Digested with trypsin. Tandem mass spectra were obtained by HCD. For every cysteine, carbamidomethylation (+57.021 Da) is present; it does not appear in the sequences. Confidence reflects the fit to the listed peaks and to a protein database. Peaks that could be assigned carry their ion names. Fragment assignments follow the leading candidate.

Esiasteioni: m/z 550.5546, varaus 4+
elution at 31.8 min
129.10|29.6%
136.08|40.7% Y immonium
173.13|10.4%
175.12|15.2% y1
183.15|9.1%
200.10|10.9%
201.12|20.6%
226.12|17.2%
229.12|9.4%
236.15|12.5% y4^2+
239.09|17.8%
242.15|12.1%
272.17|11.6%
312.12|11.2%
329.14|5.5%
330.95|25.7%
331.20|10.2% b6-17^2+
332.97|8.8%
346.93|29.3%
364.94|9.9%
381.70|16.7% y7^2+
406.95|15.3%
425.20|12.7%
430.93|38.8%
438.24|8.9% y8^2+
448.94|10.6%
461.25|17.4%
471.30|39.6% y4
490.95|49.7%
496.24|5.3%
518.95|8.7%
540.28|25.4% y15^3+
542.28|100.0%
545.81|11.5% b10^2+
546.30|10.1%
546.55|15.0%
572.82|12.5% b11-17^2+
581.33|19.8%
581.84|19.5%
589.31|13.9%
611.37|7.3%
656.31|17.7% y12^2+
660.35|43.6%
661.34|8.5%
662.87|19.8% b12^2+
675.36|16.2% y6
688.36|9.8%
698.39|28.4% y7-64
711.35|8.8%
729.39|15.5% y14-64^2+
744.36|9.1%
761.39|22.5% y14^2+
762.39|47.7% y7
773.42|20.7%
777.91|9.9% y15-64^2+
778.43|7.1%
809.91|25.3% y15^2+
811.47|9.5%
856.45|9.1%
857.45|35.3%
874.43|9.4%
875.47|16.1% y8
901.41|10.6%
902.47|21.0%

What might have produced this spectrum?
  KVKPQPPLSDAYLSGM(+15.99)PAKR	firm

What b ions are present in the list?
b10 and b12.

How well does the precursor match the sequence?
The calculated value is m/z 550.5543, and the resulting error is +0.5 ppm.

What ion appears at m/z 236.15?
It is y4^2+ at m/z 236.15: the last 4 residues (PAKR), charge 2+.